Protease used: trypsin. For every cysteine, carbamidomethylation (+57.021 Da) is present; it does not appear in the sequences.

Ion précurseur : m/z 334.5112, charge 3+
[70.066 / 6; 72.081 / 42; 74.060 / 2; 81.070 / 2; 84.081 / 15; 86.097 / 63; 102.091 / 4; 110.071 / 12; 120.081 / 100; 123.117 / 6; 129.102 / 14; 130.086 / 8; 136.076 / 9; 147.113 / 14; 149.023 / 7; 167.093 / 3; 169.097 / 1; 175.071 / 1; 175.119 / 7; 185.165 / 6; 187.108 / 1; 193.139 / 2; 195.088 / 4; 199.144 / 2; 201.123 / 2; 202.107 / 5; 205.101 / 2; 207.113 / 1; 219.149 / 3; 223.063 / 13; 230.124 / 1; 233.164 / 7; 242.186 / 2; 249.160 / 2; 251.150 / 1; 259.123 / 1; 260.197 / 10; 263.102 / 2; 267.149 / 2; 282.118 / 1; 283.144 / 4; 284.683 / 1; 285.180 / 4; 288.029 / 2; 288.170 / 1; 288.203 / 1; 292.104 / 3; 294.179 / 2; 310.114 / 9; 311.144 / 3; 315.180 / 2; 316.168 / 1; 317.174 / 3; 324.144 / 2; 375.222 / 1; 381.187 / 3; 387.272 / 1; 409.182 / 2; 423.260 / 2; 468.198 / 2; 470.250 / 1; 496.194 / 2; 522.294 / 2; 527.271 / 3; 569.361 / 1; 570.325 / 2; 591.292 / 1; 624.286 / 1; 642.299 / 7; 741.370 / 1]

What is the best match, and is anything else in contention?
FIVDGHWK [almost certain]

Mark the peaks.
immonium V 72.081, y1++ 74.060, immonium K-NH3 84.081, immonium L/I 86.097, immonium H 110.071, immonium F 120.081, y1-H2O+ 129.102, y1-NH3+ 130.086, y1+ 147.113, internal GH-CO 167.093, internal GH 195.088, a2+ 233.164, internal DGH 310.114, y2-H2O+ 315.180, y2-NH3+ 316.168, internal HW 324.144, internal VDGH 409.182, y3+ 470.250, internal DGHW 496.194, y4+ 527.271, y5-H2O+ 624.286, y5+ 642.299, y6+ 741.370

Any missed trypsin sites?
No missed sites.

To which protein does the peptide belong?
5'-AMP-activated protein kinase subunit beta-1 (A0A7D3V6C7), residues 146 to 153; the same sequence is also encoded elsewhere (other genes: 1).